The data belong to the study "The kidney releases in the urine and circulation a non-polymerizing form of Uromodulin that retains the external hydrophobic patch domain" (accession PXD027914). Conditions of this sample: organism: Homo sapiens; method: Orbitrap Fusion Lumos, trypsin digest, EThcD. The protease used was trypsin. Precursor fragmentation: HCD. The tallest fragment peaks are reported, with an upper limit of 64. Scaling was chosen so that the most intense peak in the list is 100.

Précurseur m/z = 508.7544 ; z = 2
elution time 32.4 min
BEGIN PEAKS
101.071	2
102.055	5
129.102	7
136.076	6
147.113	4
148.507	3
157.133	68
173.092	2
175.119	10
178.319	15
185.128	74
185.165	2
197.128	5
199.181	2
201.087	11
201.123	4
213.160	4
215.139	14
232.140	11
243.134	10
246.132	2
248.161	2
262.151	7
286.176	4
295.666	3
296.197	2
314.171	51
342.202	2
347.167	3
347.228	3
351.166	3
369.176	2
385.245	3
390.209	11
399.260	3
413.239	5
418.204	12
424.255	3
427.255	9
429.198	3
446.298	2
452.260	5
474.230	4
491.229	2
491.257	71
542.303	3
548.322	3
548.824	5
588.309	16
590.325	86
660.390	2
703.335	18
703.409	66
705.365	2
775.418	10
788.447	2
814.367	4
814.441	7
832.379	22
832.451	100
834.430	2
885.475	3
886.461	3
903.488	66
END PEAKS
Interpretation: ALEDGIADGR (prob. 99%)
Formula: C41H69N13O17
Precursor error: +0.8 ppm
Share of listed intensity explained: 33%
Neutral mass: 1015.494 Da
Ions assigned:
m/z 102.055: imm E
m/z 157.133: a2
m/z 175.119: y1
m/z 185.128: b2
m/z 232.140: y2
m/z 286.176: a3
m/z 314.171: b3
m/z 347.167: y3
m/z 418.204: y4
m/z 429.198: b4
m/z 588.309: y6
m/z 703.335: y7
m/z 814.367: y8-H2O
m/z 832.379: y8
Likely interfering peptide: IAELVTQSR, charge 2, m/z 508.79; its peaks: y2 262.151, y3 390.209, b4 427.255, y4 491.257, y5 590.325, y6 703.409, y7 832.451, y8 903.488